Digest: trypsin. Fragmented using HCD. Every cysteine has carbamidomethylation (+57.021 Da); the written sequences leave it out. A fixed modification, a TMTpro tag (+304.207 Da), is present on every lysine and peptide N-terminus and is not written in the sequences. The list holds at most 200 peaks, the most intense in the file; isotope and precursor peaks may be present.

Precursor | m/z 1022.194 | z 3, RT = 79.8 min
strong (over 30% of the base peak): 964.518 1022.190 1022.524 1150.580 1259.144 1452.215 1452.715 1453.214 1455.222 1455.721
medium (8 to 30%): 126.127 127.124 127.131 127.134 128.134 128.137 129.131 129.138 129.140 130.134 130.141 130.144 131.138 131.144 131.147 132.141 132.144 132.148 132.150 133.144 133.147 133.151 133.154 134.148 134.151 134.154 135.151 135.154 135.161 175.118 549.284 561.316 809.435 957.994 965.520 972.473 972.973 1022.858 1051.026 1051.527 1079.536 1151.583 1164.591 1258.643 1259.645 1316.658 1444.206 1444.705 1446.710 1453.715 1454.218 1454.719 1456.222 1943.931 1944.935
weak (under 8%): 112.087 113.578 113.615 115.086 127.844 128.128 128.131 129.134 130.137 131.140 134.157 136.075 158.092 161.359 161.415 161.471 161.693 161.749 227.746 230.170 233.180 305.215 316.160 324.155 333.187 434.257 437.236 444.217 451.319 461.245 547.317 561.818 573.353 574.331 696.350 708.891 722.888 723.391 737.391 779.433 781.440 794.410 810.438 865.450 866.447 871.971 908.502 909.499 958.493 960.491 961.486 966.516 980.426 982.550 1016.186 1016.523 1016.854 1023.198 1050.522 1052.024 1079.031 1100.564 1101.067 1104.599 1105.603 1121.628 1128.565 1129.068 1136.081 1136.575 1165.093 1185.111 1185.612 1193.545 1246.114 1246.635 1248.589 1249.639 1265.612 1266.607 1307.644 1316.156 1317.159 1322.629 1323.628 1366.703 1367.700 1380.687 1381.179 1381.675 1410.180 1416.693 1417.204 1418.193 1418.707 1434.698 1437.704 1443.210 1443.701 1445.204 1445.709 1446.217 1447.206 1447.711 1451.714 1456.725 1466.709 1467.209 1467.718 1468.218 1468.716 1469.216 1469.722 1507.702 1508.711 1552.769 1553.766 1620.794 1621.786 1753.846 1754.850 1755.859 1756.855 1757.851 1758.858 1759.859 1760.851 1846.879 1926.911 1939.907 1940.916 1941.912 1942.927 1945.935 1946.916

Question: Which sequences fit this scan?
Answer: EDFLVGRPPELGQGDADVAGYLQSAR 99%

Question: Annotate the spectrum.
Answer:
1022.524	prec^3+ M+1
1022.190	prec^3+
964.518	y9
1259.144	y24^2+ M+1
1150.580	y11
1258.643	y24^2+
1022.858	prec^3+ M+2
1051.026	b17^2+
132.141	reporter ion
133.144	reporter ion
134.148	reporter ion
175.118	y1
965.520	y9 M+1
132.148	reporter ion
131.144	reporter ion
1943.931	y19
128.134	reporter ion
1051.527	b17^2+ M+1
549.284	b2
131.138	reporter ion
1151.583	y11 M+1
134.154	reporter ion
129.131	reporter ion
126.127	reporter ion
1944.935	y19 M+1
957.994	b15^2+
809.435	b4
130.141	reporter ion
133.151	reporter ion
127.124	reporter ion
130.134	reporter ion
129.138	reporter ion
130.144	reporter ion
133.147	reporter ion
132.150	reporter ion
134.151	reporter ion
1316.658	y25^2+ M+1
132.144	reporter ion
127.131	reporter ion
135.151	reporter ion
1259.645	y24^2+ M+2
131.147	reporter ion
133.154	reporter ion
972.473	y19^2+
135.154	reporter ion
135.161	reporter ion
561.316	b7^2+
129.140	reporter ion
128.137	reporter ion
1164.591	b20^2+
1079.536	y10
127.134	reporter ion
972.973	y19^2+ M+1
1165.093	b20^2+ M+1
696.350	b3
134.157	reporter ion
130.137	reporter ion
1316.156	y25^2+
128.128	reporter ion
1016.523	prec-18^3+ M+1
128.131	reporter ion
1507.702	y15
131.140	reporter ion
958.493	b15^2+ M+1
1104.599	b7-17
908.502	b5
136.075	Imm-Y
865.450	y8
1079.031	y21^2+
1322.629	y13
434.257	b1
1185.612	y23^2+ M+1
1620.794	y16
1023.198	prec^3+ M+3
909.499	b5 M+1
129.134	reporter ion
158.092	y1-17
794.410	y7
1246.114	b21^2+
324.155	PPE internal
1317.159	y25^2+ M+2
1366.703	b23^2+
561.818	b7^2+ M+1
1128.565	y22^2+
1185.111	y23^2+
1016.186	prec-18^3+
1136.081	b19^2+
781.440	a4
722.888	b10^2+
1100.564	b18^2+
1621.786	y16 M+1
1945.935	y19 M+2
966.516	y9 M+2
333.187	y3
1508.711	y15 M+1
1323.628	y13 M+1
871.971	b13^2+
305.215	intact tag
1926.911	y19-17
1136.575	b19^2+ M+1
444.217	y4-17
1129.068	y22^2+ M+1
461.245	y4
1846.879	y18
1101.067	b18^2+ M+1
1016.854	prec-18^3+ M+2
866.447	y8 M+1
316.160	y3-17
112.087	Imm-R-17
737.391	y6
779.433	b11^2+
1105.603	b7-17 M+1
1265.612	y12
1052.024	b17^2+ M+2
1121.628	b7
1266.607	y12 M+1
574.331	y5
1249.639	y24-18^2+
810.438	b4 M+1
1050.522	y20^2+
723.391	b10^2+ M+1
1307.644	y25-17^2+
437.236	PPEL internal
1248.589	y12-17

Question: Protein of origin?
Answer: L-fucose kinase (FCSK, Q8N0W3), residues 279 to 304.

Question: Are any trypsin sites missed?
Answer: The peptide contains none.

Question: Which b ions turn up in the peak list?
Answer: b1, b2, b3, b4, b5, b7, b10, b11, b13, b15, b17, b18, b19, b20, b21 and b23.